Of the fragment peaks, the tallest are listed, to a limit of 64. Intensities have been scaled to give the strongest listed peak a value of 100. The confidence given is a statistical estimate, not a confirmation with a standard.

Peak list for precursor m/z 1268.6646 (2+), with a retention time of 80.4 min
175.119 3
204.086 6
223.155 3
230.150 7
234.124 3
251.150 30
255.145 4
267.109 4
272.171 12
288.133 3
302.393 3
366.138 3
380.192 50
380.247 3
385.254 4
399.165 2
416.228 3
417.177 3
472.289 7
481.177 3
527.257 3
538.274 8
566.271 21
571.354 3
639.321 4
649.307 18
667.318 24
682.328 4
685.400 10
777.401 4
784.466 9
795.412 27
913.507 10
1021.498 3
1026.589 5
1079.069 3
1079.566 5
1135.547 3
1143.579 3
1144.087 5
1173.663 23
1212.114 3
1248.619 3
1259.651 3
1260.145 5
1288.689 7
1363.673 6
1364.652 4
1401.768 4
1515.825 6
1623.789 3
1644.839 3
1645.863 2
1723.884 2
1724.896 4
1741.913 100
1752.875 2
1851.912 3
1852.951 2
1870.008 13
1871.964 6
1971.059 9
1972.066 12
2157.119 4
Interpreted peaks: [(175.119, "y1 +R"), (272.171, "y2 +P"), (385.254, "y3 +L"), (472.289, "y4 +S"), (571.354, "y5 +V"), (685.400, "y6 +N"), (784.466, "y7 +V"), (913.507, "y8 +E"), (1026.589, "y9 +I"), (1173.663, "y10 +F"), (1288.689, "y11 +D"), (1401.768, "y12 +L"), (1515.825, "y13 +N"), (1644.839, "y14 +E"), (1741.913, "y15 +P"), (1870.008, "y16 +K"), (1971.059, "y17 +T"), (2157.119, "y18 +W"), (1079.069, "y18^2"), (1143.579, "y19^2 +E"), (1212.114, "y20^2 +H"), (251.150, "b2 +LH"), (380.192, "b3 +E"), (566.271, "b4 +W"), (667.318, "b5 +T"), (795.412, "b6 +K"), (1021.498, "b8 +PE"), (1135.547, "b9 +N"), (1248.619, "b10 +L"), (1363.673, "b11 +D"), (682.328, "b11^2"), (1623.789, "b13 +FI"), (1752.875, "b14 +E"), (1851.912, "b15 +V"), (255.145, "y2-17"), (1723.884, "y15-18"), (1724.896, "y15-17"), (1852.951, "y16-17"), (649.307, "b5-18"), (777.401, "b6-18"), (223.155, "a2"), (538.274, "a4"), (639.321, "a5"), (1259.651, "precursor-18^2"), (1260.145, "precursor-17^2"), (230.150, "int TK"), (267.109, "int HE"), (288.133, "int WT"), (399.165, "int EWT-18"), (416.228, "int WTK"), (417.177, "int EWT"), (1079.566, "y18^2 M+1"), (1144.087, "y19^2 M+1"), (1972.066, "y17 M+1")]
Suggested sequence: LHEWTKPENLDFIEVNVSLPR (firm, 99%)
Modifications: none
Error: +1.0 ppm
Matched intensity: 94%
Cleavages seen: 20 of 20
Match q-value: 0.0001
From protein: Leukocyte elastase inhibitor (SERPINB1, P30740)
Residues: 255-275
Organism: Homo sapiens
Precursor neutral mass: 2535.315 Da
Stretches of unproven order: none

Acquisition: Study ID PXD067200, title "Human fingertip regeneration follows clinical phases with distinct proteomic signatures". Sampled organism(s): Homo sapiens. Experimental condition: material: wound fluid; clinical group: fingertip amputation wound; treatment: silicone finger cap. The protein sample was treated with trypsin for digestion. Which instrument? Q Exactive HF.